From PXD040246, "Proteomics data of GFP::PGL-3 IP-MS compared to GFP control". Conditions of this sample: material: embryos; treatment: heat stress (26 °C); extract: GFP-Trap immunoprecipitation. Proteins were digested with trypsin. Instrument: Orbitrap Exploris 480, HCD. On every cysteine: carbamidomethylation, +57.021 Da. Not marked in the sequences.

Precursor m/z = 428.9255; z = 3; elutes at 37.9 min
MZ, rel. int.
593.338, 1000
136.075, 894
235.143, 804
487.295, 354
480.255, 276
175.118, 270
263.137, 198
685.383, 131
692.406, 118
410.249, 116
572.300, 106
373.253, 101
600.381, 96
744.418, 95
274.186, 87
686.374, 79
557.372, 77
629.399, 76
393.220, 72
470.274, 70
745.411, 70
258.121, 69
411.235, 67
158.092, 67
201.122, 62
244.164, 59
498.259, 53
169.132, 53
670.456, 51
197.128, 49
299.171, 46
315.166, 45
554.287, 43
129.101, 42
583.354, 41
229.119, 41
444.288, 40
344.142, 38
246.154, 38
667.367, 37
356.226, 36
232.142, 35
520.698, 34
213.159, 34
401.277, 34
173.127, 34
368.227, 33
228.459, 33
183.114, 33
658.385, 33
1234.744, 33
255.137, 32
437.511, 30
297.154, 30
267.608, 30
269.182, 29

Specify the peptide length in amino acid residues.
A total of 11 residues.

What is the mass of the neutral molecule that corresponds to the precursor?
(m/z − 1.00728) × 3 = 1283.755 Da.

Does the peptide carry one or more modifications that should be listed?
No modifications to list.

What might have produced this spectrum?
  KLNESLLNVVR	0.99

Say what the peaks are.
158.092 y1-NH3; 175.118 y1; 274.186 y2; 356.226 b3; 373.253 y3; 470.274 y4-NH3; 487.295 y4; 554.287 b5-H2O; 572.300 b5; 583.354 y5-NH3; 600.381 y5; 667.367 b6-H2O; 685.383 b6

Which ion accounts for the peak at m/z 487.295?
m/z 487.295 = y4; the last 4 residues (NVVR), charge 1+.

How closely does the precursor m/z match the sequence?
The mass error is -1.1 ppm, as the calculated m/z is 428.9260.

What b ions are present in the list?
b3, b5 and b6.

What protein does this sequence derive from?
S1 motif domain-containing protein (CELE_ZK973.1, Q9N4L5), residues 495 to 505.